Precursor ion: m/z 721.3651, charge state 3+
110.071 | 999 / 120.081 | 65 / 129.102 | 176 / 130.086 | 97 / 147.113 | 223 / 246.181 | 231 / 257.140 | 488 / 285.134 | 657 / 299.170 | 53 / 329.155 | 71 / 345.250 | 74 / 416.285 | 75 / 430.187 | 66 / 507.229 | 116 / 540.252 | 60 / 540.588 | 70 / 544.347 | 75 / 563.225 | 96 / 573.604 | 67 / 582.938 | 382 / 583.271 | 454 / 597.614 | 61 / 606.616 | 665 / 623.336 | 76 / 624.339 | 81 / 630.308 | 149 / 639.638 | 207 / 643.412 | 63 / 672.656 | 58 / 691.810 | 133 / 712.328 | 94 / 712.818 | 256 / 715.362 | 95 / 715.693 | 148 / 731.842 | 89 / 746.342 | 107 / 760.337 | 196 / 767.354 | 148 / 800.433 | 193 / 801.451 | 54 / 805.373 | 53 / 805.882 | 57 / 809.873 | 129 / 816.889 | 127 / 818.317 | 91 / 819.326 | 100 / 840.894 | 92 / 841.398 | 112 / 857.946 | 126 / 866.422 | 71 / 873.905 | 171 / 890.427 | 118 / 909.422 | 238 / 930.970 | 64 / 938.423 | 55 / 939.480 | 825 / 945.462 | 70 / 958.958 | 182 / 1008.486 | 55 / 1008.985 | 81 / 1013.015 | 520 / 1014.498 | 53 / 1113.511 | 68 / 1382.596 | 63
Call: HFYDLSREGNYHVQAVVK
Certainty: 0.99
Mods: none | Formula: C98H144N28O28 | Precursor mass error: +1.4 ppm | Cleavages seen: 11 of 17 | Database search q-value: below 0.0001 | Protein: Molecular chaperone (Amuc_1789, B2UMQ1) | Position in protein: 103-120 | Precursor neutral mass: 2161.073 Da | Residues whose order the peaks leave open: L5-Y11
Identified fragments:
H immonium	110.071
F immonium	120.081
y1-H2O	129.102
y1-NH3	130.086
y1	147.113
y2	246.181
a2	257.140
b2	285.134
internal VQA	299.170
y3	345.250
y4	416.285
b3-H2O	430.187
y5	544.347
b4	563.225
y6	643.412
b11++	691.810
precursor-H2O+++	715.362
precursor-NH3+++	715.693
b12++	760.337
y14++	800.433
b13++	809.873
y15++	857.946
b14++	873.905
b15++	909.422
y16-NH3++	930.970
y16++	939.480
b16++	958.958
b17++	1008.486
b17++ M+1	1008.985
y17++	1013.015

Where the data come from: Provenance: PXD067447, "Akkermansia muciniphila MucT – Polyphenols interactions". The biological material was derived from Akkermansia muciniphila ATCC BAA-835. The sample: strain: MucT (ATCC BAA-835); material: cells; medium: basal medium; treatment: vehicle control; time: 12 h. Proteins were digested with trypsin. The instrument in this experiment was Orbitrap Exploris 480; ions were fragmented by HCD.